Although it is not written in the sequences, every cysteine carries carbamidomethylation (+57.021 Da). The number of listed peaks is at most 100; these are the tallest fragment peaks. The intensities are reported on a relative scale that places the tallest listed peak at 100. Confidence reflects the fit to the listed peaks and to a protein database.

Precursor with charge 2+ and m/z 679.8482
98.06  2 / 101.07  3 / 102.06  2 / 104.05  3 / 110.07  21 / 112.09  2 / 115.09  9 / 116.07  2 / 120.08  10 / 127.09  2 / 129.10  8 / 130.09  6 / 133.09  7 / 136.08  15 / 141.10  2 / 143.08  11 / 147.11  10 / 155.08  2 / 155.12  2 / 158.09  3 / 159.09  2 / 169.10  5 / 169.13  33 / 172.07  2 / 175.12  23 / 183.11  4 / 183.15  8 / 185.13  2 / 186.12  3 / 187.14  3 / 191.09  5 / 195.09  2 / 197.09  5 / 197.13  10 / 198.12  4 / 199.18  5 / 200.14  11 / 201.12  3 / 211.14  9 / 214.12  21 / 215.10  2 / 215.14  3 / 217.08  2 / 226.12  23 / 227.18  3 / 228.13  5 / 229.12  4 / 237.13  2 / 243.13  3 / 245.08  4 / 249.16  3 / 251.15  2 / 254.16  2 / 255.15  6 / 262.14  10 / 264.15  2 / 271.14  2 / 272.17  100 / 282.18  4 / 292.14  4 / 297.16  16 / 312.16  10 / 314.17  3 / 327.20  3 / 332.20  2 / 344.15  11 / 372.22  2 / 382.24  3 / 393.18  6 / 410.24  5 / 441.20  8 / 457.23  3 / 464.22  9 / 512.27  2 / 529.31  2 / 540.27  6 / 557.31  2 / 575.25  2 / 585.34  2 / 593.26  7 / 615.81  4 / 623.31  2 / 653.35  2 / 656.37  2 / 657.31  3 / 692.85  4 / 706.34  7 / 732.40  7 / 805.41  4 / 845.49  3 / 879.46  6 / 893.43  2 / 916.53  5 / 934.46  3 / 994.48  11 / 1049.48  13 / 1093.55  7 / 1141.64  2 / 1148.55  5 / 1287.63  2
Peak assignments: 147.11 = y1 +K | 262.14 = y2 +D | 393.18 = y3 +M | 464.22 = y4 +A | 593.26 = y5 +E | 706.34 = y6 +I | 805.41 = y7 +V | 934.46 = y8 +E | 1049.48 = y9 +D | 1148.55 = y10 +V | 623.31 = y11++ +P | 211.14 = b2 +IP | 653.35 = b6 | 129.10 = y1-H2O | 130.09 = y1-NH3 | 575.25 = y5-H2O | 183.15 = a2 | 102.06 = imm. E | 104.05 = imm. M
Interpretation: IPVDEVIEAMDK (0.99)
Modifications: none; Formula: C59H99N13O21S; Precursor error: +1.4 ppm; Explained intensity: 18%; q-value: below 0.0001; Measured neutral mass: 1357.682 Da
Likely co-fragmented peptide: SMPQALFVVDPR/2 at m/z 680.36, with 175.12 = y1 | 272.17 = y2 | 585.34 = y5 | 732.40 = y6 | 845.49 = y7 | 916.53 = y8 | 1141.64 = y10

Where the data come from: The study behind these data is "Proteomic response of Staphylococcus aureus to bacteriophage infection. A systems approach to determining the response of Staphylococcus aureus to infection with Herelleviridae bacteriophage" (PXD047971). The sample comes from Staphylococcus aureus. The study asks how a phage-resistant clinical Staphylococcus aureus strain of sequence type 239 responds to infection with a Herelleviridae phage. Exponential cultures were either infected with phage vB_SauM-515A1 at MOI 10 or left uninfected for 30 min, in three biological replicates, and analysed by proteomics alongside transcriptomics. Sample conditions: strain: SA191REV (sequence type 239); material: cells; medium: LB. Protein cleavage by trypsin. What were the spectra measured on? Q Exactive HF.